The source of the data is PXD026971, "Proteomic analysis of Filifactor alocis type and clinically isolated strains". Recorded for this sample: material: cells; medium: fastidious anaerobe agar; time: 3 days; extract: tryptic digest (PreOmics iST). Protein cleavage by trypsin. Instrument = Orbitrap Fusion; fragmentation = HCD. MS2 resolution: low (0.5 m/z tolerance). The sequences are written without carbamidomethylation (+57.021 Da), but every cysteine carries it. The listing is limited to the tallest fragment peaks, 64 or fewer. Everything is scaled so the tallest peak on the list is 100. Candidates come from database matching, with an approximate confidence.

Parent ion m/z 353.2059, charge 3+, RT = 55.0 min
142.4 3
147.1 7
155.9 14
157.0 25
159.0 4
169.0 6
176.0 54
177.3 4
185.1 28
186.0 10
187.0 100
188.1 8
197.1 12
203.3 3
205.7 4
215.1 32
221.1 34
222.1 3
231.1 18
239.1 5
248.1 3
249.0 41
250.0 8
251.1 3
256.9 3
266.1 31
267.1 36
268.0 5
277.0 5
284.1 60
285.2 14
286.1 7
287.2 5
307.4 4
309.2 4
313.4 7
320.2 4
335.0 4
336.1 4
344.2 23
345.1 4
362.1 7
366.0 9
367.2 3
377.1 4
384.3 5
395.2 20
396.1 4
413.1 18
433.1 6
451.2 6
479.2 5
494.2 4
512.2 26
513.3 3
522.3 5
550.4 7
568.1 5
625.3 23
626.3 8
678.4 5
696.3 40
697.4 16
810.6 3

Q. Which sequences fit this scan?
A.
* FTLALVEHK: 99%

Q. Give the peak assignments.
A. [(147.1, "y1+"), (221.1, "a2+"), (231.1, "b2-H2O+"), (249.0, "b2+"), (266.1, "y2-H2O+"), (267.1, "y2-NH3+"), (284.1, "y2+"), (344.2, "b3-H2O+"), (362.1, "b3+"), (395.2, "y3-H2O+"), (413.1, "y3+"), (433.1, "b4+"), (512.2, "y4+"), (513.3, "y4+ M+1"), (625.3, "y5+"), (626.3, "y5+ M+1"), (696.3, "y6+"), (697.4, "y6+ M+1")]